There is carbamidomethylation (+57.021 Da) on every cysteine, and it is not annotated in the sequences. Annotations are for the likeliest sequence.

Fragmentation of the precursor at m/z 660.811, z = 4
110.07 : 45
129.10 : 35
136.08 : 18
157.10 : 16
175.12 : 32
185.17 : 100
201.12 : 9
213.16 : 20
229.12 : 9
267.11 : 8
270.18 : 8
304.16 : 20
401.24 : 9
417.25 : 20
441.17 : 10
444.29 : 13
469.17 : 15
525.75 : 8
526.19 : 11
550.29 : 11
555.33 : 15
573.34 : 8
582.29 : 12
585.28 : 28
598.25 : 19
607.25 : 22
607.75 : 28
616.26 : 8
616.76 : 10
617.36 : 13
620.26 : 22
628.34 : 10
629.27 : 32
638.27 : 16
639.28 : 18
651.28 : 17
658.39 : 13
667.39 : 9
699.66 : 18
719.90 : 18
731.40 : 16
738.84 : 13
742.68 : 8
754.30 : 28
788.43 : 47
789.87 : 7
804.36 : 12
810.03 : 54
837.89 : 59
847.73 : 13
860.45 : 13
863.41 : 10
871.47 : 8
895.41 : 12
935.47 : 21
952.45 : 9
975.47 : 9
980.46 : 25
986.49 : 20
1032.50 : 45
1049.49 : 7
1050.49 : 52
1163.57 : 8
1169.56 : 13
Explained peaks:
175.12,y1 +R
304.16,y2 +E
417.25,y3 +L
658.39,y5 +LQ
860.45,y7 +SD
975.47,y8 +D
1032.50,y9 +G
1169.56,y10 +H
585.28,y10^2
738.84,y13^2 +GSY
837.89,y15^2 +PT
895.41,y16^2 +D
980.46,y18^2 +GI
699.66,y19^3 +H
742.68,y20^3 +E
810.03,y22^3 +SD
847.73,y23^3 +I
213.16,b2 +VI
185.17,a2
201.12,int IS
229.12,int ID
267.11,int EH
469.17,int SDEH
110.07,imm H
136.08,imm Y
Peptide: VISDEHGIDPTGSYHGDSDLQLER (99%)
Chemical formula: C111H170N32O43
Explained intensity: 49%
Bond coverage: 16 of 23
Precursor neutral mass: 2639.215 Da
Order not shown by the fragments: S3-D4, G7-I8, P10-T11, G12-Y14, S18-D19, L20-Q21

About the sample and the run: The sample is from Homo sapiens. Experimental condition: material: kidney tissue; method: LC-MS/MS, Q Exactive HF. Which fragmentation method? HCD.